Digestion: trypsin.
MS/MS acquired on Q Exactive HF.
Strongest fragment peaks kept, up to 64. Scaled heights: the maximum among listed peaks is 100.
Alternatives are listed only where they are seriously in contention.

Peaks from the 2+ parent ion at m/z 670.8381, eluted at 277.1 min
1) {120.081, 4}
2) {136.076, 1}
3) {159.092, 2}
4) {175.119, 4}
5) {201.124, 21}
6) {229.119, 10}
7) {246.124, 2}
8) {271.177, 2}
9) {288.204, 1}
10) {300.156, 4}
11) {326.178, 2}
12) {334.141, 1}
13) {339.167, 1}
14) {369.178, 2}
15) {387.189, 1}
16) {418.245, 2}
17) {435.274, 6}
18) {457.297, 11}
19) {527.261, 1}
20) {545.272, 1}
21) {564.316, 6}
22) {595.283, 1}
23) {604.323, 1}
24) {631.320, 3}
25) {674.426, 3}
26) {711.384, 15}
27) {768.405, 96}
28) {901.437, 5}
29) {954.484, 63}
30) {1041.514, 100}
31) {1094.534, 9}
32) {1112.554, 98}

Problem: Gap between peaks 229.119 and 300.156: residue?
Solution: The gap comes to 71.037. The residue that fits is alanine (A), residue mass 71.037.

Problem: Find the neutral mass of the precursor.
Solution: Evaluating 2 × (m/z − 1.00728) gives 1339.662 Da.

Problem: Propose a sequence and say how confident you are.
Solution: DIASWGFEFLR
Assignment confidence: 99%

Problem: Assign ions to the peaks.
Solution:
| m/z | ion |
|---|---|
| 120.081 | imm. F |
| 159.092 | imm. W |
| 175.119 | y1 |
| 201.124 | a2 |
| 229.119 | b2 |
| 271.177 | y2-NH3 |
| 288.204 | y2 |
| 300.156 | b3 |
| 334.141 | internal GFE |
| 369.178 | b4-H2O |
| 387.189 | b4 |
| 418.245 | y3-NH3 |
| 435.274 | y3 |
| 564.316 | y4 |
| 604.323 | y10-H2O(2+) |
| 711.384 | y5 |
| 768.405 | y6 |
| 954.484 | y7 |
| 1041.514 | y8 |
| 1094.534 | y9-H2O |
| 1112.554 | y9 |

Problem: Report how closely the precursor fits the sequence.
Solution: Calculated m/z 670.8353 implies an error of +4.1 ppm.

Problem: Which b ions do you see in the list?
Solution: b2, b3 and b4.